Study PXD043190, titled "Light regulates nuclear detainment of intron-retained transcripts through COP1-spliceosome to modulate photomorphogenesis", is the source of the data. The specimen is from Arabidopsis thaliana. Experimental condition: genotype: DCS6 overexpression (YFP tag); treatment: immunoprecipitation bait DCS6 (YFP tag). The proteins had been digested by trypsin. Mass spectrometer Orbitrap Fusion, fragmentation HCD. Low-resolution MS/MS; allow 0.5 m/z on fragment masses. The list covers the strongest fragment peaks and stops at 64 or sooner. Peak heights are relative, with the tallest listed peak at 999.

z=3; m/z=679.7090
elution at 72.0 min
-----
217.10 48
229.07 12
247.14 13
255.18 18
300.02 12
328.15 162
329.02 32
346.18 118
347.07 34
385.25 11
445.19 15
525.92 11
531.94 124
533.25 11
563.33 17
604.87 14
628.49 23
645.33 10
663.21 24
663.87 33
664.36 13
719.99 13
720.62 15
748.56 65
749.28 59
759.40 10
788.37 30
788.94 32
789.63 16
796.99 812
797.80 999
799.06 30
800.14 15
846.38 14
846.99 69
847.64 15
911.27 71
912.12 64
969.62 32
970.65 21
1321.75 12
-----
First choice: DTEVPGLAERPINIFLPR (confident)
Theoretical neutral mass: 2036.1055 Da
Bond coverage: 7 of 17
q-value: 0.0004
Measured neutral mass: 2036.105 Da
Cleavage: one end was not made by the enzyme
Order taken from the database: D1-T2, G6-L7, A8-R10, P11-F15, L16-R18
Peaks accounted for: b2 217.10, b3-H2O 328.15, b3 346.18, y3 385.25, b4 445.19, y14^3 531.94, y11^2 663.87, y13^2 748.56, y14^2 796.99, y15^2 846.99, y16^2 911.27, y8 969.62, y8 isotope 970.65